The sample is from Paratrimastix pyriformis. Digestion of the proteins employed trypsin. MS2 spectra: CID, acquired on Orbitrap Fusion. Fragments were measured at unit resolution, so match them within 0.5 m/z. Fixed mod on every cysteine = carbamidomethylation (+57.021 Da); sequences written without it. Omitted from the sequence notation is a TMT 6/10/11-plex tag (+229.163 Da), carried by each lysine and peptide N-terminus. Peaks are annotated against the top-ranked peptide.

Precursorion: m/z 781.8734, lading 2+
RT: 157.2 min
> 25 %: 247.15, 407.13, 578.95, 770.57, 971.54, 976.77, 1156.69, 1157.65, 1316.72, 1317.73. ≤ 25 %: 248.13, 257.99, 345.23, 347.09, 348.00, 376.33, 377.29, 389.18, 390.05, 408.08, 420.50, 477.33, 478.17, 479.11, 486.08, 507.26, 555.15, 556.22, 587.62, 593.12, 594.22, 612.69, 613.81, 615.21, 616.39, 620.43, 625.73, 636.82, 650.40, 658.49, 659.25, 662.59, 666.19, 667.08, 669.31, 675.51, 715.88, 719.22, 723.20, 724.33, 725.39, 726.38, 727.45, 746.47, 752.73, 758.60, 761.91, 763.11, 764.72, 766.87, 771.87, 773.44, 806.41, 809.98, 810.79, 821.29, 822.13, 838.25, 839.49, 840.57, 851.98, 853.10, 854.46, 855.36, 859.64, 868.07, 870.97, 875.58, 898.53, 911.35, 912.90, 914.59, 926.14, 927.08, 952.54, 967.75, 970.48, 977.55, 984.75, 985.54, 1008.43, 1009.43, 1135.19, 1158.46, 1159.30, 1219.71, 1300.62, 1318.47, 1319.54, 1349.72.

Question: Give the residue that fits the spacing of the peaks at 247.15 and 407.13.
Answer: Observed difference: 159.98. Matching residue: cysteine (C) with carbamidomethylation. Residue mass: 160.03.

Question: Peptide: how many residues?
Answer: It has 11 residues.

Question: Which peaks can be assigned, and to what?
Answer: 247.15 -> y2; 407.13 -> y3; 1316.72 -> b9; 1156.69 -> b8; 839.49 -> b6; 724.33 -> y5; 970.48 -> b7; 408.08 -> y3 isotope; 593.12 -> y4; 726.38 -> b5; 555.15 -> b3; 725.39 -> y5 isotope; 389.18 -> y3-H2O; 1008.43 -> y8; 345.23 -> b1; 952.54 -> b7-H2O; 727.45 -> b5 isotope

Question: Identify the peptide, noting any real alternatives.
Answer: DPIGNIMWCPM
Reliability: 0.99
Competing matches: none

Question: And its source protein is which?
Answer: Class I SAM-dependent methyltransferase (PAPYR_8574, A0ABQ8UD19), residues 119 to 129.

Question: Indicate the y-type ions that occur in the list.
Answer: y2, y3, y4, y5 and y8.

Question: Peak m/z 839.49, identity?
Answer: You are looking at b6 at m/z 839.49, which corresponds to the first 6 residues (DPIGNI), charge 1+.

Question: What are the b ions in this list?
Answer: b1, b3, b5, b6, b7, b8 and b9.